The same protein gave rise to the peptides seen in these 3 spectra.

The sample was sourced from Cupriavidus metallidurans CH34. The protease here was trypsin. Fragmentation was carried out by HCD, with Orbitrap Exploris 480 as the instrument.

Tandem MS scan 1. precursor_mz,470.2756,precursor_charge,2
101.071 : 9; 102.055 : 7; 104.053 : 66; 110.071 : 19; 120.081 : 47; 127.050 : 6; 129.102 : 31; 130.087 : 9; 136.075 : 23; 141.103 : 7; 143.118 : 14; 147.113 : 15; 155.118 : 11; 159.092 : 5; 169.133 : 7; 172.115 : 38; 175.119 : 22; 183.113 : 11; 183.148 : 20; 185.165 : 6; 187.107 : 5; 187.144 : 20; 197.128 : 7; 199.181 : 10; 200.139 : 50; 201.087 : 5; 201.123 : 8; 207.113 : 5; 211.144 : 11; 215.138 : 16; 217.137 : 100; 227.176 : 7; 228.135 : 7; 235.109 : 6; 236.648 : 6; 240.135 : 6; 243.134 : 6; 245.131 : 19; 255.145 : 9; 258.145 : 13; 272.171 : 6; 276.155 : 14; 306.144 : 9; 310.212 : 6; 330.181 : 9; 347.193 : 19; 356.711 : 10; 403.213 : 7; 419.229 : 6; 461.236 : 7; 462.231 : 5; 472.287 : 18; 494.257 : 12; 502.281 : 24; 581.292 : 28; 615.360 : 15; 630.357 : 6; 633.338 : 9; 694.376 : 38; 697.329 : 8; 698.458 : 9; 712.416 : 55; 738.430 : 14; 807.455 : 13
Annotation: M immonium at 104.053 | y1 at 175.119 | a2 at 200.139 | b2 at 228.135 | y4-NH3^2 at 243.134 | y2-NH3 at 255.145 | y2 at 272.171 | internal PLV at 310.212 | y6^2 at 356.711 | y3 at 403.213 | y4 at 502.281 | y5 at 615.360 | y6 at 712.416
Shortlist:
1) NIPLVMPR, probability 0.99
Likely interfering peptide: MLLSFAEK, charge 2, m/z 469.75; its peaks: y1 at 147.113 | b2 at 245.131 | y2 at 276.155 | y3 at 347.193 | y4 at 494.257 | y5 at 581.292 | y6 at 694.376 | y7 at 807.455

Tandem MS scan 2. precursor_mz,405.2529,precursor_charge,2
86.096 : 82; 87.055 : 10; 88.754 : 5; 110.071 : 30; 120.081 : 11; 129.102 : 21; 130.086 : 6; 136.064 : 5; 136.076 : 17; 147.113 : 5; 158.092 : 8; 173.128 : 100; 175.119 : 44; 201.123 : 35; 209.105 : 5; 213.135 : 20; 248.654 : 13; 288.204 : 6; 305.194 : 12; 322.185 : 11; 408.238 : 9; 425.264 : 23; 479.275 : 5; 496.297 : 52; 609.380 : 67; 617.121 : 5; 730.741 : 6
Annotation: L/I immonium at 86.096 | H immonium at 110.071 | y1-NH3 at 158.092 | a2 at 173.128 | y1 at 175.119 | b2 at 201.123 | internal AH at 209.105 | y4^2 at 248.654 | y2 at 288.204 | y5^2 at 305.194 | internal LAH at 322.185 | y3-NH3 at 408.238 | y3 at 425.264 | y4-NH3 at 479.275 | y4 at 496.297 | y5 at 609.380
Shortlist:
1) SLLAHLR, probability 0.99

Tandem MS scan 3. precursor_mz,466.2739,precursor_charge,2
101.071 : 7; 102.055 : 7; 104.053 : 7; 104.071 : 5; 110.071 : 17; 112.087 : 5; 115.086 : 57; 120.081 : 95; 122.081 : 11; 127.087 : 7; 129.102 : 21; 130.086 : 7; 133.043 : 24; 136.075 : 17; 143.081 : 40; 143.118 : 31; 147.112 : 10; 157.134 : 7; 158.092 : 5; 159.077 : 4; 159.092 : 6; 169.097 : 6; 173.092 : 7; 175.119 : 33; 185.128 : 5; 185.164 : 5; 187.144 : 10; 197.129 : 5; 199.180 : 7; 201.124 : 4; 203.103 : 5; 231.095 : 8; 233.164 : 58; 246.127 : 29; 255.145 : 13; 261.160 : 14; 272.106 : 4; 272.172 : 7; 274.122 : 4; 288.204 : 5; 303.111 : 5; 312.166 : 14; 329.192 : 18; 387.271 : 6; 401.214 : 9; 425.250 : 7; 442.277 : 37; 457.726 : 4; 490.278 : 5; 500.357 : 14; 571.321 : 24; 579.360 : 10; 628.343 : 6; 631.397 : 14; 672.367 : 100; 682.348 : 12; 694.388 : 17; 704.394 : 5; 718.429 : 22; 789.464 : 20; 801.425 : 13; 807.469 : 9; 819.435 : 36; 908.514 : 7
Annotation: M immonium at 104.053 | R-NH3 immonium at 112.087 | a2 at 115.086 | b2 at 143.081 | y1-NH3 at 158.092 | y1 at 175.119 | y2 at 288.204 | y3 at 387.271 | y4 at 500.357 | y5 at 631.397 | y6 at 718.429 | y7 at 789.464
Shortlist:
1) AAASMLVLR, probability 0.99

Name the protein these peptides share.
Metallo-beta-lactamase-like protein (Rmet_1644, Q1LMU9).

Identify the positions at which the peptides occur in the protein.
AAASMLVLR (20-28), NIPLVMPR (244-251), SLLAHLR (538-544).

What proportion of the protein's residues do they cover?
The peptides cover 24 of the 566 residues, i.e. 4%.